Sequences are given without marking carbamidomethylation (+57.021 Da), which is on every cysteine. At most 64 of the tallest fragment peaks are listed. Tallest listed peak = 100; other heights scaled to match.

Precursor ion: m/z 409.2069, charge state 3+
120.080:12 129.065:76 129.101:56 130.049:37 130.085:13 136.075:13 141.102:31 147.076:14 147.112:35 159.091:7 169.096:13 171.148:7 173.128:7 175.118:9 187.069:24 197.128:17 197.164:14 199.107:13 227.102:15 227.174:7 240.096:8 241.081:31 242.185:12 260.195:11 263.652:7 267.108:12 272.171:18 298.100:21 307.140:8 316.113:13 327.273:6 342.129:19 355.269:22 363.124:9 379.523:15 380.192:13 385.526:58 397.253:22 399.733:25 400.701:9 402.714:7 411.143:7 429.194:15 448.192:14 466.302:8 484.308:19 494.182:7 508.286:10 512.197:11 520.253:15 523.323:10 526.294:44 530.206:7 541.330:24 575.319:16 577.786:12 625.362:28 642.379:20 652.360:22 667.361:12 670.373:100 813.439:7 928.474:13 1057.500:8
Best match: APEDSTVEHIK (confidence 0.99)
Modifications: none | Calculated monoisotopic mass: 1224.5986 Da | Cleavages seen: 9 of 10 | Observed mass: 1224.599 Da
Matched peaks:
m/z 147.112: y1
m/z 260.195: y2
m/z 397.253: y3
m/z 526.294: y4
m/z 263.652: y4 2+
m/z 625.362: y5
m/z 813.439: y7
m/z 928.474: y8
m/z 1057.500: y9
m/z 577.786: y10 2+
m/z 385.526: y10 3+
m/z 169.096: b2
m/z 129.101: y1-H2O
m/z 130.085: y1-NH3
m/z 242.185: y2-H2O
m/z 508.286: y4-H2O
m/z 520.253: y9-H2O 2+
m/z 141.102: a2
m/z 342.129: PED internal
m/z 380.192: EHI internal
m/z 530.206: PEDST internal

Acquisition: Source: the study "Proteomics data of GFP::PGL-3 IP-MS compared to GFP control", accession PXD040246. The sample was taken from Caenorhabditis elegans. Experimental condition: material: embryos; treatment: heat stress (26 °C); extract: GFP-Trap immunoprecipitation. The protease used was trypsin. Peptides were fragmented with HCD and the spectra were recorded on Orbitrap Exploris 480.